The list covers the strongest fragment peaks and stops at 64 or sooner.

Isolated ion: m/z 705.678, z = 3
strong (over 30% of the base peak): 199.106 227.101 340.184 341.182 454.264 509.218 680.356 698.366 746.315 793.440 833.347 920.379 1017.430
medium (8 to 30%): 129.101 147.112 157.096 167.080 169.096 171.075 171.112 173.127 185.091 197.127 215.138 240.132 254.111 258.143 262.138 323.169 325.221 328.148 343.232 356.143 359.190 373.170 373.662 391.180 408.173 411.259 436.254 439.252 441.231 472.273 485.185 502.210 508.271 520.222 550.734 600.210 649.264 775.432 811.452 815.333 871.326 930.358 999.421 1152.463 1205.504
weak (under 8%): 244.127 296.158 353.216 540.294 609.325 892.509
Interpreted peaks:
- y1 +K, 147.11
- y2 +D, 262.14
- y3 +E, 391.18
- y4 +E, 520.22
- y5 +E, 649.26
- y6 +P, 746.32
- y6++, 373.66
- y7 +S, 833.35
- y8 +S, 920.38
- y9 +P, 1017.43
- y9++, 509.22
- y11 +ST, 1205.50
- b2 +LG, 171.11
- b3 +S, 258.14
- b5 +LT, 472.27
- b7 +PE, 698.37
- b8 +I, 811.45
- y1-H2O, 129.10
- y2-H2O, 244.13
- y3-H2O, 373.17
- y4-H2O, 502.21
- y7-H2O, 815.33
- y7-H2O++, 408.17
- y9-H2O, 999.42
- y10-H2O++, 550.73
- b3-H2O, 240.13
- b4-H2O, 353.22
- b5-H2O, 454.26
- b7-H2O, 680.36
- b8-H2O, 793.44
- b9-H2O, 892.51
- int. PS-CO, 157.10
- int. PS-H2O, 167.08
- int. PS, 185.09
- int. LT-H2O, 197.13
- int. TP, 199.11
- int. LT, 215.14
- int. PE, 227.10
- int. TPE, 328.15
- int. PEI, 340.18
- int. PEE, 356.14
- int. GSLT, 359.19
- int. PEIV, 439.25
- int. LTPE, 441.23
- int. PEEE, 485.19
- int. PEEED, 600.21
Assignment: LGSLTPEIVSTPSSPEEEDK, very strong
Modified residues: none
Formula: C90H147N21O37
Monoisotopic mass: 2114.0267 Da
Matched intensity: 83%
Bond coverage: 15 of 19

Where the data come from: The analysed material came from Homo sapiens. Cleaved with trypsin. The method of fragmentation was HCD.